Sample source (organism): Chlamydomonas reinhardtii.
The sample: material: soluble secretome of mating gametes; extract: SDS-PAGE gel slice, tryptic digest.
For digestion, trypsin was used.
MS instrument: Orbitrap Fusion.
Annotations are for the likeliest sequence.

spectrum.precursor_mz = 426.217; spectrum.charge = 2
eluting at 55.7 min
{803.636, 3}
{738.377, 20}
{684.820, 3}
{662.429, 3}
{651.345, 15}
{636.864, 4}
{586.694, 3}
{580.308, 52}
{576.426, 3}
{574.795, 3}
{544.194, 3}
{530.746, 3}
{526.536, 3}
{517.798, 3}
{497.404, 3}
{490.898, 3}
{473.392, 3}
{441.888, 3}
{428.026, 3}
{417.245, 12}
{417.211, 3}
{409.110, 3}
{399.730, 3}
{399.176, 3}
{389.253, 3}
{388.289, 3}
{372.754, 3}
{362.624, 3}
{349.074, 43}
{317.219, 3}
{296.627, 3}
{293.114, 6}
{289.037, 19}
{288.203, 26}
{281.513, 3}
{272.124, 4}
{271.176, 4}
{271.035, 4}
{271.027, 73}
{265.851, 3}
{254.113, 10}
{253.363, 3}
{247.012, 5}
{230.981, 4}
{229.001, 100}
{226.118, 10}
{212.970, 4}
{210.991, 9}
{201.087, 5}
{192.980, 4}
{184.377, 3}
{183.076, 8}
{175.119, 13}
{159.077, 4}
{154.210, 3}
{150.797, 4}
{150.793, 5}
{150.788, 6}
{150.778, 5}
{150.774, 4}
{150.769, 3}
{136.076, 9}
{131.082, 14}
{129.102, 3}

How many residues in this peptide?
A total of 7 residues.

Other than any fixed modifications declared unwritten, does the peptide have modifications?
Yes, list acetylation on the N-terminus.

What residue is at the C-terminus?
That is arginine (R).

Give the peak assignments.
175.119 (y1+ +R) | 288.203 (y2+ +I) | 417.245 (y3+ +E) | 580.308 (y4+ +Y) | 651.345 (y5+ +A) | 738.377 (y6+ +S) | 201.087 (b2+ +(ac)-AS) | 272.124 (b3+ +A) | 271.176 (y2-NH3+) | 183.076 (b2-H2O+) | 254.113 (b3-H2O+) | 417.211 (p-H2O++) | 136.076 (Imm-Y)

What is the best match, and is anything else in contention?
(ac)-ASAYEIR - confident

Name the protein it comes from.
CR019 protein (CHLRE_03g170450v5, Q84X78), residues 2 to 8.

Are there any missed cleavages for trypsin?
No missed cleavages.